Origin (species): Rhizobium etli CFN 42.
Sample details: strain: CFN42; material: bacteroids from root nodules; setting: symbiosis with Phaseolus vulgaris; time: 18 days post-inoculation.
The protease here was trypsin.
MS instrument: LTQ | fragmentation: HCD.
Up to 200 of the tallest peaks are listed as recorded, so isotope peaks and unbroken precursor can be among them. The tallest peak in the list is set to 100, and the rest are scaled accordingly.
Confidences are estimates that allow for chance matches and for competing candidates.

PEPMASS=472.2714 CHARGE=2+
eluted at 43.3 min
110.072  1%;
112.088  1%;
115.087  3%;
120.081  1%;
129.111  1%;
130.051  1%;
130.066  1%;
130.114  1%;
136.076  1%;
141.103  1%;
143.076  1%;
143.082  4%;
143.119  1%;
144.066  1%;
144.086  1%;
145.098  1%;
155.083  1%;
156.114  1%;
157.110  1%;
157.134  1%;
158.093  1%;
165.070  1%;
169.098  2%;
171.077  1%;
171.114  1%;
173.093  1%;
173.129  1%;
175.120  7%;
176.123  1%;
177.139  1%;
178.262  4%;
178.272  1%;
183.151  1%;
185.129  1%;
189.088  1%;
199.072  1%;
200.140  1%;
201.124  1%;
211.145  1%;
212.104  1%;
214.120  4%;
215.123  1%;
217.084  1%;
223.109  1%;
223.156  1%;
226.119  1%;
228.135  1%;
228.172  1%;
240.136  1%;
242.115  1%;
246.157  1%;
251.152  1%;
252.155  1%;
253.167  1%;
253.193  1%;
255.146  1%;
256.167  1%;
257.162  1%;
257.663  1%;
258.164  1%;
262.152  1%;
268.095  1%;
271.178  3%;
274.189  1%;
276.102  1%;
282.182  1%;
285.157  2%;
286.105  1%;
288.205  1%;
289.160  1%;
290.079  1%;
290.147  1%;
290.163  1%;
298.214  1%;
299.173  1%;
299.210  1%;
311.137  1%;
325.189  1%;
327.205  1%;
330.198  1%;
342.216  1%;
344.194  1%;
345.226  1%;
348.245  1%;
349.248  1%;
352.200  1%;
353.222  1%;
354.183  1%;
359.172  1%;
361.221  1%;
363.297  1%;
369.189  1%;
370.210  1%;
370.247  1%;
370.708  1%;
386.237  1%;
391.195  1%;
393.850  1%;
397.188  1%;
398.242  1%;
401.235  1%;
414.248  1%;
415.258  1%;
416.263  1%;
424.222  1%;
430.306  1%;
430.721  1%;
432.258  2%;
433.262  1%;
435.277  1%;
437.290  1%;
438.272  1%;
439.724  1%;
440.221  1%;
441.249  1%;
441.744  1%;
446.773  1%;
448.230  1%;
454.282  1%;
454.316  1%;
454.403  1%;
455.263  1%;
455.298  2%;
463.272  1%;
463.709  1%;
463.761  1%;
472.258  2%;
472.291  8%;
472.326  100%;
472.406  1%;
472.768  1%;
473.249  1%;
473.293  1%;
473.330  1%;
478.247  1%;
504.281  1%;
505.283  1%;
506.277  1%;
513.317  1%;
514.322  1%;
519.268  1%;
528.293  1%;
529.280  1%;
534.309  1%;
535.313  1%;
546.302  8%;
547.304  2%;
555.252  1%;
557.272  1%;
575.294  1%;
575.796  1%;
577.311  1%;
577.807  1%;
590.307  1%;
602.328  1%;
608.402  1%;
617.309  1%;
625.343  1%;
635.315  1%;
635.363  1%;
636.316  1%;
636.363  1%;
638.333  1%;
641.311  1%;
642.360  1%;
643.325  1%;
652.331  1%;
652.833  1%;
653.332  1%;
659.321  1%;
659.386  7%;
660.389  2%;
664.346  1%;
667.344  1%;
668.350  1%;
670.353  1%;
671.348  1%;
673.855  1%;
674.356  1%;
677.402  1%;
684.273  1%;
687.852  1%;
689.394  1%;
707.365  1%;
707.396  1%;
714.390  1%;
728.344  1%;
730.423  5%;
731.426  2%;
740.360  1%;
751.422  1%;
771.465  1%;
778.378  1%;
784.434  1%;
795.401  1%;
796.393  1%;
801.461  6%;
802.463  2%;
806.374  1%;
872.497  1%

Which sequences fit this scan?
AAAALNASVR (confident, 99%)

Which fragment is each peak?
112.088 is imm. R-NH3; 115.087 is a2; 143.082 is b2; 144.086 is b2 13C; 157.110 is y1-H2O; 157.134 is internal-AL-CO; 158.093 is y1-NH3; 175.120 is y1; 176.123 is y1 13C; 185.129 is internal-AL; 200.140 is internal-LN-CO; 214.120 is b3; 215.123 is b3 13C; 228.135 is internal-LN; 256.167 is internal-AAL; 257.162 is y2-NH3; 258.164 is y2-NH3 13C; 274.189 is y2; 285.157 is b4; 299.173 is internal-ALN; 327.205 is internal-AAAL; 330.198 is y6++; 344.194 is y3-NH3; 361.221 is y3; 370.210 is internal-AALN; 370.247 is a5; 398.242 is b5; 401.235 is y8++; 414.248 is y4-H2O; 432.258 is y4; 433.262 is y4 13C; 463.761 is p-NH3++; 528.293 is y5-H2O; 529.280 is y5-NH3; 546.302 is y5; 547.304 is y5 13C; 642.360 is y6-NH3; 659.386 is y6; 660.389 is y6 13C; 670.353 is b8; 730.423 is y7; 731.426 is y7 13C; 784.434 is y8-NH3; 801.461 is y8; 802.463 is y8 13C; 872.497 is y9
Probably co-isolated: M(ox)QYLTDR (2+), giving 276.102 is b2; 290.147 is y2; 391.195 is y3; 504.281 is y4; 667.344 is y5; 795.401 is y6